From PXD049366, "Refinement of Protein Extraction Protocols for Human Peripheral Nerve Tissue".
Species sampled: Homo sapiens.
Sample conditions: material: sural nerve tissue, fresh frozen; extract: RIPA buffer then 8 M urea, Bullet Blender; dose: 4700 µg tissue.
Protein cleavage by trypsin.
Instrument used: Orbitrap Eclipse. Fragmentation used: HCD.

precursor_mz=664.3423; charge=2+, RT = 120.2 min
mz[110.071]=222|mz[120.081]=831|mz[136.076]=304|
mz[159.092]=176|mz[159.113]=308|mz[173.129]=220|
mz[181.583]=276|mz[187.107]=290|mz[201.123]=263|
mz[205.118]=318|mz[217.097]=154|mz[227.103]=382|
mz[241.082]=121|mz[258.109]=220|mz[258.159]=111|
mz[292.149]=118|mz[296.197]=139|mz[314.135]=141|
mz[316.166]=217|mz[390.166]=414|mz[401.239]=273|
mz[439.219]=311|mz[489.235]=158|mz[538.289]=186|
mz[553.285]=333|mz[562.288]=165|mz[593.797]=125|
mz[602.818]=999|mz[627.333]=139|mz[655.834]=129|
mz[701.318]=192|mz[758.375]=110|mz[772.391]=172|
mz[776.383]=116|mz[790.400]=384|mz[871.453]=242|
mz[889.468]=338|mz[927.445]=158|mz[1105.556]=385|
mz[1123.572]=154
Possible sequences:
  ISLSPEYVFSVS: confident, 99%
Modified residues: none
Monoisotopic mass: 1326.6707 Da
Precursor error: -0.5 ppm
Matched intensity: 63%
Bonds covered: 7 of 11
Observed mass: 1326.670 Da
Termini: one end was not made by the enzyme
Peaks accounted for: 120.081 = imm. F, 136.076 = imm. Y, 173.129 = a2, 187.107 = y2-H2O, 201.123 = b2, 205.118 = y2, 227.103 = PE internal, 292.149 = y3, 296.197 = b3-H2O, 314.135 = SPE internal, 390.166 = PEY internal, 401.239 = b4, 439.219 = y4, 489.235 = PEYV internal, 538.289 = y5, 627.333 = b6, 655.834 = parent-NH3^2, 772.391 = b7-H2O, 790.400 = b7, 871.453 = b8-H2O, 889.468 = b8, 927.445 = y8, 1105.556 = b10-H2O, 1123.572 = b10